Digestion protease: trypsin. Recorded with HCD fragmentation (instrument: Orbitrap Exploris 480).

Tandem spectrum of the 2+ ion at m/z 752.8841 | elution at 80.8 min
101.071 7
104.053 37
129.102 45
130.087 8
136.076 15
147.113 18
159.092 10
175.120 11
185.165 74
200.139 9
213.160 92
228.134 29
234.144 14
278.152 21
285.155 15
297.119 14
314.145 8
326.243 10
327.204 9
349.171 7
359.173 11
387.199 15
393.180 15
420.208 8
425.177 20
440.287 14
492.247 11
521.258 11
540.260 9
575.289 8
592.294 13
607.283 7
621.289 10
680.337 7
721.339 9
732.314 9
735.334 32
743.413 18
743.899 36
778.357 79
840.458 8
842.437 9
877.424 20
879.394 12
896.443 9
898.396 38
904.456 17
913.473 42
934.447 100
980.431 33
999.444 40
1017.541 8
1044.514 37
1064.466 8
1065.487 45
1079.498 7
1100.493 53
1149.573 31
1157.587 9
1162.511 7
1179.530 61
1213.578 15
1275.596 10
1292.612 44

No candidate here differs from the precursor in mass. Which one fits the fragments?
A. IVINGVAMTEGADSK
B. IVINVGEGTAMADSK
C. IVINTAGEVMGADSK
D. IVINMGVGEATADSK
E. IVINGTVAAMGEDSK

Answer: D

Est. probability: 99%
Marked peaks:
147.11  y1
234.14  y2
349.17  y3
420.21  y4
521.26  y5
592.29  y6
721.34  y7
778.36  y8
877.42  y9
934.45  y10
1065.49  y11
1179.53  y12
1292.61  y13
213.16  b2
326.24  b3
440.29  b4
913.47  b9
129.10  y1-H2O
130.09  y1-NH3
1162.51  y12-NH3
1275.60  y13-NH3
185.17  a2
200.14  internal IN-CO
228.13  internal IN
327.20  internal VIN
359.17  internal INM
104.05  M immonium
Another precursor seems to contribute: LKDAQNTAAMLTTYNEVDMK, charge 3, m/z 753.03; its peaks: y2 278.15, y3 393.18, y4 492.25, y5 621.29, y6 735.33, b8 842.44, y7 898.40, y8 999.44, b10 1044.51, y9 1100.49, y10 1213.58